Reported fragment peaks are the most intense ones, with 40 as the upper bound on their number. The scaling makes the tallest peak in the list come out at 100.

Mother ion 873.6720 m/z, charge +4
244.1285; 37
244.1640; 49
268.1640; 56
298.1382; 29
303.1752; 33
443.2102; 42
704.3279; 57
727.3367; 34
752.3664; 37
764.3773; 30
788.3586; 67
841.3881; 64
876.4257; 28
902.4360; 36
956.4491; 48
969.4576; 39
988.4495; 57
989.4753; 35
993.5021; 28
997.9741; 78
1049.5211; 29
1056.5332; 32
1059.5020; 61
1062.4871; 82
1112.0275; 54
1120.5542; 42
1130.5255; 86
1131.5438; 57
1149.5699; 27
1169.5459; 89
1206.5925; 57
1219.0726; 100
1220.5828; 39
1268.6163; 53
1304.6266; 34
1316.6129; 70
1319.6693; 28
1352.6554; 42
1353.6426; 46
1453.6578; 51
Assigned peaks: 268.1640 [int PAV], 303.1752 [y(3)], 443.2102 [int VDVE], 704.3279 [y(7)], 727.3367 [y(13)++], 788.3586 [b(8)], 841.3881 [y(8)], 876.4257 [y(16)++], 956.4491 [b(10)], 969.4576 [y(17)++], 988.4495 [y(9)], 989.4753 [y(18)-NH3++], 997.9741 [y(18)++], 1059.5020 [y(10)], 1062.4871 [y(19)++], 1112.0275 [y(20)++], 1130.5255 [y(11)], 1169.5459 [y(21)++], 1219.0726 [y(22)++], 1268.6163 [y(23)++], 1316.6129 [y(12)], 1352.6554 [y(25)++], 1453.6578 [y(13)]
ID: AVLDM[Oxidation]GANPAVVDVEGWNALHWAAFHNSAEGAR
Reliability: 0.99
Close rivals: none in contention
PTMs: oxidation on M5
Chemical formula: C154H227N45O47S
Precursor error: +3.2 ppm
Cleavages seen: 17 of 32
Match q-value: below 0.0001
Species: Phaeodactylum tricornutum
Precursor neutral mass: 3490.659 Da
Residues the ladder does not order: A1-N8, P9-A10, N18-L20, N27-E30, G31-R33

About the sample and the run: The sample is from Phaeodactylum tricornutum. Conditions of this sample: material: cells. The digest was prepared with trypsin. Recorded on Q Exactive Plus.